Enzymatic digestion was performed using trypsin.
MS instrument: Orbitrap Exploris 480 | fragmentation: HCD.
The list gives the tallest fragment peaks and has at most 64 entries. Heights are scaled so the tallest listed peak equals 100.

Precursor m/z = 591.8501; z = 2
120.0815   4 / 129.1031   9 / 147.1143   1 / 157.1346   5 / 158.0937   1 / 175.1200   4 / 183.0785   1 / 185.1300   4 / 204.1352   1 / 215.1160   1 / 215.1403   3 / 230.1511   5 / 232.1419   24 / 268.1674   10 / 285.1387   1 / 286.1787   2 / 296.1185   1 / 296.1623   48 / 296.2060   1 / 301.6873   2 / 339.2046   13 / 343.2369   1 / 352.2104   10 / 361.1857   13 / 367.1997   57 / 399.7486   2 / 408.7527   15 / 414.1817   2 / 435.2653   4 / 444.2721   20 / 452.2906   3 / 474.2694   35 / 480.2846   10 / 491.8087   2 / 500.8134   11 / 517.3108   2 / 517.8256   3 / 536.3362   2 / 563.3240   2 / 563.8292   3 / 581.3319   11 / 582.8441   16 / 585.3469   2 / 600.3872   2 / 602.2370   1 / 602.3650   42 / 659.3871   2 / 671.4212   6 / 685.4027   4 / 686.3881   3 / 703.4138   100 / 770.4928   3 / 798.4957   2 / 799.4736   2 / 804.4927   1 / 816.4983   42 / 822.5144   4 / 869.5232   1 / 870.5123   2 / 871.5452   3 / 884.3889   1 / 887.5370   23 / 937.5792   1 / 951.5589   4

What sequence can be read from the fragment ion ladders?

The neutral mass of the precursor (m/z 591.8501, 2+) is 1181.686 Da.

Reading the y ions from the C-terminus, with water plus a proton (19.018) as the start:
y1 175.1200: +156.1022 = R
y2 232.1419: +57.0219 = G
y3 361.1857: +129.0438 = E
y4 474.2694: +113.0837 = L/I
y5 602.3650: +128.0956 = K
y6 703.4138: +101.0488 = T
y7 816.4983: +113.0845 = L/I
y8 887.5370: +71.0387 = A
Remaining mass between the last y ion and MH+: 295.16 = an unresolved gap

b ladder as read from the N-terminus, with a proton (1.007) as the base:
b(n) 183.0785: +182.0712 = an unresolved gap
b(n) 296.1623: +113.0838 = L/I
b(n) 367.1997: +71.0374 = A
b(n) 480.2846: +113.0849 = L/I
b(n) 581.3319: +101.0473 = T
b(n) 822.5144: +241.1825 = a gap that could be K + L/I
b(n) 951.5589: +129.0445 = E
Whole peptide (MH+, less water) minus the last b ion: 213.12 = a gap that could be G + R, or N + V

That gives [182.0712 Da]LALTKLEGR; these steps do not settle the rest. Any L could be I.

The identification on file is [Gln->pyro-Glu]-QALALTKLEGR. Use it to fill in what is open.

[Gln->pyro-Glu]-QA accounts for the 182.0712 gap (calc. 182.069).
The whole peptide comes to 1181.677 Da, against 1181.686 measured.

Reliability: firm
Annotation: 703.4138 y6, 367.1997 b4, 296.1623 b3, 602.3650 y5, 816.4983 y7, 474.2694 y4, 232.1419 y2, 887.5370 y8, 444.2721 y8^2, 582.8441 precursor-H2O^2, 408.7527 y7^2, 339.2046 a4, 361.1857 y3, 500.8134 y9^2, 581.3319 b6, 480.2846 b5, 352.2104 y6^2, 268.1674 a3, 230.1511 int. TK, 157.1346 int. AL-CO, 175.1200 y1, 185.1300 int. AL, 951.5589 b9, 822.5144 b8, 685.4027 y6-H2O, 435.2653 y8-H2O^2, 686.3881 y6-NH3, 215.1403 int. LT, 452.2906 a5, 798.4957 y7-H2O, 563.3240 b6-H2O, 799.4736 y7-NH3, 301.6873 y5^2, 286.1787 int. ALT, 399.7486 y7-H2O^2, 536.3362 y10^2, 491.8087 y9-H2O^2, 870.5123 y8-NH3, 215.1160 y2-NH3, 343.2369 int. LTK, 158.0937 y1-NH3, 869.5232 y8-H2O, 183.0785 b2